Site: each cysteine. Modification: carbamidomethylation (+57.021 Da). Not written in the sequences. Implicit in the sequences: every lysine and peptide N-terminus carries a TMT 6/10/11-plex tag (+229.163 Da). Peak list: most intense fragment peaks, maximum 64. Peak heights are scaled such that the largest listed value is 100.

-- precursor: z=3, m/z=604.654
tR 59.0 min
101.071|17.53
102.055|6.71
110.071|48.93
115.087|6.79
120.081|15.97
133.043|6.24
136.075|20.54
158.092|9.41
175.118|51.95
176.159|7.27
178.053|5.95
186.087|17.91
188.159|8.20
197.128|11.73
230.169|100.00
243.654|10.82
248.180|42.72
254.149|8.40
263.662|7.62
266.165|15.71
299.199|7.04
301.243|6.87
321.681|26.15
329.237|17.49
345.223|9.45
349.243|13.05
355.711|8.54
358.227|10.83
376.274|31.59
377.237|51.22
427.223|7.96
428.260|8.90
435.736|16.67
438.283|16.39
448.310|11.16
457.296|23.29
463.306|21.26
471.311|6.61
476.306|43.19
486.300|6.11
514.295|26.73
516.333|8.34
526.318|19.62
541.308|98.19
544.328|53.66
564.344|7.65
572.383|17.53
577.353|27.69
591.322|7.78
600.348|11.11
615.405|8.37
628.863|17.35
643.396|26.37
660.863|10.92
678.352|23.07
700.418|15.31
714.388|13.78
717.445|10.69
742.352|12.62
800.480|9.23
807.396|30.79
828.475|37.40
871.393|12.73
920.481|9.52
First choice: VQSVGQIESYM[+15.9949]AVR [confident]
Formula: C75[13C]4H131N20[15N]O25S; Explained intensity: 43%; Bonds covered: 10 of 13; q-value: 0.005; Source protein: U3 small nucleolar RNA-associated protein NOL7 (Nol7, Q9D7Z3); Neutral mass: 1810.940 Da
Fragment assignments:
- 101.07: imm Q
- 102.06: imm E
- 136.08: imm Y
- 158.09: y1-NH3
- 175.12: y1
- 230.17: whole tag
- 301.24: a1
- 329.24: b1
- 345.22: y3
- 428.26: y4-CH4SO
- 457.30: b2
- 516.33: a3
- 526.32: b3-H2O
- 544.33: b3
- 591.32: y5-CH4SO
- 615.41: a4
- 643.40: b4
- 678.35: y6-CH4SO
- 700.42: b5
- 742.35: y6
- 800.48: a6
- 807.40: y7-CH4SO
- 828.48: b6
- 871.39: y7
- 920.48: y8-CH4SO

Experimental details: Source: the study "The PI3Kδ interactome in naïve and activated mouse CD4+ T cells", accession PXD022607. The biological material was derived from Mus musculus. Conditions of this sample: material: CD4+ T cell blasts; extract: streptavidin affinity purification; mixed: p110δ-AviTag vs control pull-down, unstimulated vs TCR-stimulated. Digestion of the proteins employed trypsin. Setup: Q Exactive Plus, HCD.